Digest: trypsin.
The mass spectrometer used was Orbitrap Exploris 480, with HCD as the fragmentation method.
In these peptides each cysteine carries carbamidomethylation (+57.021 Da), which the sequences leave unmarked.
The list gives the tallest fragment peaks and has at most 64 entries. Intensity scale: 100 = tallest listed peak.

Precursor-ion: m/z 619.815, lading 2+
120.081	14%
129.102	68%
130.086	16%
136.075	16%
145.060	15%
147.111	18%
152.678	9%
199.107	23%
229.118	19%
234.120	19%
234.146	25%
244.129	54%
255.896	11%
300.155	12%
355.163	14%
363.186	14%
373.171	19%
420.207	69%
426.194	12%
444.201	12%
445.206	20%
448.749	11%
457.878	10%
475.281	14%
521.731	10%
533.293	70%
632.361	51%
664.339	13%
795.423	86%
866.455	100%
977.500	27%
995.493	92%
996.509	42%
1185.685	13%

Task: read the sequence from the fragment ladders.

The precursor m/z of 619.815 at charge 2+ translates to a neutral mass of 1237.615 Da.

y-ion series, C-terminus onward, starting at 19.018 (water plus a proton):
y1 147.111: +128.093 = K
y2 234.146: +87.035 = S
y3 363.186: +129.040 = E
y4 420.207: +57.021 = G
y5 533.293: +113.086 = L/I
y6 632.361: +99.068 = V
y7 795.423: +163.062 = Y
y8 866.455: +71.032 = A
y9 995.493: +129.038 = E
Intact peptide (MH+) less the final y ion: 243.13 = maybe D + K, or R + S; order not shown

b series, read from the N-terminus, starting from a proton (1.007):
b2 145.060: +144.053 = maybe G + S; order not shown
b3 244.129: +99.069 = V
b4 373.171: +129.042 = E
b5 444.201: +71.030 = A

What the steps support is <144.053>VEAYVLGESK; they leave the rest open. L stands for leucine or isoleucine, which have the same mass.

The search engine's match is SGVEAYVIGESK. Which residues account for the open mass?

144.053 Da is SG, whose residues add up to 144.053.
Its calculated mass is 1237.619 Da, and the precursor gives 1237.615.

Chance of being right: 99%
Marked peaks: y1 = 147.111, y2 = 234.146, y3 = 363.186, y4 = 420.207, y5 = 533.293, y6 = 632.361, y7 = 795.423, y8 = 866.455, y9 = 995.493, b2 = 145.060, b3 = 244.129, b4 = 373.171, b5 = 444.201, y1-H2O = 129.102, y1-NH3 = 130.086, y9-H2O = 977.500, b4-H2O = 355.163, b5-H2O = 426.194, int. VE = 229.118, int. VEA = 300.155, immonium Y = 136.075